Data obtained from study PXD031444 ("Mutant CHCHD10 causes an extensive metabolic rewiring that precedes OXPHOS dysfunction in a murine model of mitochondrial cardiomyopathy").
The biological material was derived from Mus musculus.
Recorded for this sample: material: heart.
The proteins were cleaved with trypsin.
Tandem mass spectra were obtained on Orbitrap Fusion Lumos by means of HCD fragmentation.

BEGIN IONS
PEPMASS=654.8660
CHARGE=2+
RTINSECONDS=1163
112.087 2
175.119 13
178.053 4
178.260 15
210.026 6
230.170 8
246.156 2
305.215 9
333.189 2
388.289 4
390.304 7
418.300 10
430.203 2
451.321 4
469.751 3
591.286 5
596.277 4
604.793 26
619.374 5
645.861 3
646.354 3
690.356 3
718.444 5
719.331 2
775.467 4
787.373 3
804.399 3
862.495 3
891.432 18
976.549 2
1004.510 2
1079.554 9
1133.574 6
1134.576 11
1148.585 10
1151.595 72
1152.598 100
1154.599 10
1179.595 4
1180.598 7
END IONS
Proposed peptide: (tmtpro)-ISNVGSNSAR
Est. probability: 99%
Modified residues: a TMTpro tag on the N-terminus | Formula: C47[13C]7H94N16[15N]2O19 | Theoretical neutral mass: 1307.7118 Da | Error: +4.3 ppm | Bonds covered: 9 of 9 | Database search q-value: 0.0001 | Source protein: Collagen alpha-1(XIV) chain (Col14a1, Q80X19) | Location: 544-553 | Protein's organism: Mus musculus | Residues the ladder does not order: none
Peak identities: 175.12 (y1), 246.16 (y2), 333.19 (y3), 591.29 (y6), 690.36 (y7), 804.40 (y8), 891.43 (y9), 418.30 (b1), 619.37 (b3), 718.44 (b4), 775.47 (b5), 862.50 (b6), 976.55 (b7), 430.20 (y4-NH3), 787.37 (y8-NH3), 390.30 (a1), 645.86 (precursor-H2O²⁺), 646.35 (precursor-NH3²⁺), 112.09 (imm. R-NH3), 305.22 (intact tag)